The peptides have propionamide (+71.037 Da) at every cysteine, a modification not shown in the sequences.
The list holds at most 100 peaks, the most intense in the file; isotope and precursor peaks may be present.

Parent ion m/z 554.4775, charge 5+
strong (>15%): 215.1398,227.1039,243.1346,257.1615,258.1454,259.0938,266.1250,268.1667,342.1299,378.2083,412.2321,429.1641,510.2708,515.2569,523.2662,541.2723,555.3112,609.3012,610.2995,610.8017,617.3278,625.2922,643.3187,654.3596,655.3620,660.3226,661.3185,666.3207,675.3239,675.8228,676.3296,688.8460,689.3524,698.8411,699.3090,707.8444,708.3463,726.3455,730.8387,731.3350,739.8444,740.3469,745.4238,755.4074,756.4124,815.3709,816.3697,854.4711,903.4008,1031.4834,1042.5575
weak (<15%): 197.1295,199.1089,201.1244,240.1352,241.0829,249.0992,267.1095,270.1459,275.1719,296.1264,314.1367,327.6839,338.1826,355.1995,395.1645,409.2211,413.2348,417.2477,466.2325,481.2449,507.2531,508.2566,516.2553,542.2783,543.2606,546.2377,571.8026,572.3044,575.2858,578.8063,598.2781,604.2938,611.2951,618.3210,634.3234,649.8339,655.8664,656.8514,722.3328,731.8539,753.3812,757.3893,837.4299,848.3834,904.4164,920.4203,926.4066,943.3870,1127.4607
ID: SPEDPSRNEDFGKPAVSTVTLEHQK
Reliability: 90%
Lower-ranked matches: none close
Calculated mass: 2767.3413 Da
Mass error: +3.5 ppm
Backbone bonds with an ion: 10 of 24
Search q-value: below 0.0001
From protein: Supervillin (SVIL, O95425)
Position in protein: 467-491
Precursor neutral mass: 2767.351 Da
Residues the ladder does not order: S1-E3, P5-D10, F11-V16, S17-T18, Q24-K25
Fragment matches: 257.1615 y2-H2O; 258.1454 y2-NH3; 268.1667 internal PAV; 275.1719 y2; 296.1264 b3-H2O; 314.1367 b3; 327.6839 y5 2+; 342.1299 internal PED; 355.1995 internal PAVS; 378.2083 y6 2+; 412.2321 y3; 413.2348 y3 isotope; 429.1641 b4; 481.2449 internal TLEH; 508.2566 internal LEHQ; 523.2662 y4-H2O; 541.2723 y4; 542.2783 y4 isotope; 654.3596 y5; 655.3620 y5 isotope; 699.3090 internal PSRNED; 755.4074 y6; 756.4124 y6 isotope; 854.4711 y7; 1042.5575 y9; 1127.4607 b10

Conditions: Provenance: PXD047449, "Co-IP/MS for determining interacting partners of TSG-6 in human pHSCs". Species of origin: Homo sapiens. Peptides were generated by digestion with trypsin. Mass spectrometer Orbitrap Fusion, fragmentation HCD.